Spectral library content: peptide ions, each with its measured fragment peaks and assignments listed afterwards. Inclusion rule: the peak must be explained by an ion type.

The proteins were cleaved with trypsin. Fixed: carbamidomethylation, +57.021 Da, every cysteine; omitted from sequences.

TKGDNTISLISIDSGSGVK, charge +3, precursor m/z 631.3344
[129.101] 9 y1-H2O; [147.109] 5 y1; [201.121] 10 internal-IS; [230.141] 5 b2
[331.128] 9 internal-DNT; [400.206] 7 b8-H2O++; [456.741] 12 b9-H2O++; [534.294] 39 y6
[617.289] 17 b6; [625.350] 14 p-H2O+++; [649.320] 63 y7; [730.350] 9 b7
[762.398] 33 y8; [799.397] 35 b8-H2O; [817.412] 11 b8; [849.425] 100 y9
[912.465] 20 b9-H2O; [930.482] 49 b9; [962.488] 23 y10; [1043.576] 10 b10
[1112.610] 4 b11-H2O; [1130.599] 4 b11; [1162.617] 9 y12; [1358.714] 2 b13
Confidence in the match: very strong, 99%

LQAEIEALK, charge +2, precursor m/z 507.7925
[147.115] 7 y1; [225.125] 12 b2-NH3; [242.146] 28 b2; [331.221] 18 y3
[442.253] 10 y4-H2O; [460.268] 13 y4; [499.280] 10 p-NH3++; [573.354] 10 y5
[702.410] 8 y6; [773.439] 100 y7; [884.448] 18 y8-NH3; [901.485] 7 y8
[1014.573] 47 p
Confidence in the match: very strong, 99%

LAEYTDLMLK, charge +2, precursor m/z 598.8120
[129.103] 2 y1-H2O; [147.113] 4 y1; [157.134] 23 a2; [185.131] 22 b2
[201.089] 4 internal-AE; [217.079] 2 internal-TD; [247.106] 3 internal-YT-H2O; [260.198] 10 y2
[265.121] 6 internal-YT; [286.178] 2 a3; [293.118] 2 internal-EY; [314.172] 21 b3
[330.171] 3 internal-TDL; [360.156] 2 internal-DLM; [380.141] 5 internal-YTD; [391.237] 12 y3
[449.232] 4 a4; [477.237] 6 b4; [504.319] 10 y4; [509.182] 3 internal-EYTD
[542.270] 2 y9++; [560.269] 2 b5-H2O; [619.347] 14 y5; [693.308] 3 b6
[720.395] 45 y6; [806.393] 3 b7; [865.454] 2 y7-H2O; [883.457] 57 y7
[919.425] 3 b8-H2O; [994.493] 4 y8-H2O; [1012.502] 100 y8; [1050.516] 2 b9
[1083.531] 48 y9; [1196.627] 57 p
Confidence in the match: very strong, 99%